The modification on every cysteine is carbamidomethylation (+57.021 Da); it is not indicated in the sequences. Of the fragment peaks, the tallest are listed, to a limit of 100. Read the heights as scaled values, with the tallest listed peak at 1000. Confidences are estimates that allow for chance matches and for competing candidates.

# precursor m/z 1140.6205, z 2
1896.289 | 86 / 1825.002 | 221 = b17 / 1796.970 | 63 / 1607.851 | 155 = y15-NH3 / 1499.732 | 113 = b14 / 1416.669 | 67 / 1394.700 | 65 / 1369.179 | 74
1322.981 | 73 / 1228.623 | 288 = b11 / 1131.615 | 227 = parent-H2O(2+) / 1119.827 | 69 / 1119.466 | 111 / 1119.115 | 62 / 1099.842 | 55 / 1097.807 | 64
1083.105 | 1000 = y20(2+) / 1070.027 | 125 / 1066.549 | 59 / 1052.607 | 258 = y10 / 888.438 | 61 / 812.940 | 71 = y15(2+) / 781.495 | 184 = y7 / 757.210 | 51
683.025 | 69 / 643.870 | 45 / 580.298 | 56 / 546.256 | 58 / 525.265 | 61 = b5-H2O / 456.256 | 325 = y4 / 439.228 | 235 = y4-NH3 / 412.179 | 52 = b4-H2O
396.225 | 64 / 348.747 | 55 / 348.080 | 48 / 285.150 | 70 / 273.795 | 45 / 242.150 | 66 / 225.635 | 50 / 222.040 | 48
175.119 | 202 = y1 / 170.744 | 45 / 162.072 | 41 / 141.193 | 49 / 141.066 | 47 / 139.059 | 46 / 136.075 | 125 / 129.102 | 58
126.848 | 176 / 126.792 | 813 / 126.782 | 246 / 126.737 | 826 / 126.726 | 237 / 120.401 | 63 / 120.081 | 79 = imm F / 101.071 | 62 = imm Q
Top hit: DQVSIIPFRGDAAEVLLPPSR [0.90]
Modified residues: none | Molecular formula: C102H166N28O31 | Calculated monoisotopic mass: 2279.2274 Da | Intensity explained: 44% | Bonds covered: 6 of 20 | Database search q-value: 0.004 | From protein: Mg-protoporphyrin IX chelatase (AXG93_93s1460, A0A176WSA2) | Taxon: Marchantia polymorpha | Precursor neutral mass: 2279.226 Da | Residues the ladder does not order: Q2-I6, P7-D11, A12-E14, V15-L17, P18-S20

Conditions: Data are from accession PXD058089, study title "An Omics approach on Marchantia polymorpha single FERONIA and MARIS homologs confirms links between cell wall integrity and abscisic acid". Sampled organism(s): Marchantia polymorpha. The sample: run type: fraction series; material: thallus with rhizoids; pooled conditions: Tak-1, Tak-2, Mpfer-1, Mpmri-1; extract: strong cation exchange fractionation; fraction: SCX fraction 8. Digestion enzyme: trypsin. How were the spectra acquired? On Q Exactive Plus, using HCD.